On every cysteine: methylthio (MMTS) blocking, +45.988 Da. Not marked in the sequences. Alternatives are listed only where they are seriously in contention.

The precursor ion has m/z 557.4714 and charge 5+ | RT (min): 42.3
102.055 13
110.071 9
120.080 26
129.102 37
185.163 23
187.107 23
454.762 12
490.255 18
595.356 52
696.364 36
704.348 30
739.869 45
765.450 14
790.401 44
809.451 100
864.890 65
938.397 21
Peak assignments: 102.055 (E immonium), 110.071 (H immonium), 120.080 (F immonium), 129.102 (y1-18), 185.163 (a2), 454.762 (b8^2), 595.356 (b5), 704.348 (y11^2), 739.869 (y12^2), 765.450 (y6), 809.451 (b7), 864.890 (y14^2), 938.397 (y15^2)
Top candidate: LVRPEVDVM[Oxidation]CTAFHDNEETFLKK - 90%
Modifications: oxidation on M9
Calculated mass: 2782.3128 Da
Bonds covered: 7 of 22
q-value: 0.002
Protein match: Albumin (ALB, P02768)
Protein positions: 139-161
Residues whose order the peaks leave open: L1-E5, V6-D7, C10-T11, F13-E17, E18-K23

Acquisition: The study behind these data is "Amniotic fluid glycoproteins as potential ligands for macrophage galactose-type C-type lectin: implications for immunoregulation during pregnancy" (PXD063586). Sample from Homo sapiens. Sample conditions: material: amniotic fluid. Protein digestion was performed with trypsin. Instrument for these spectra: Orbitrap Exploris 480.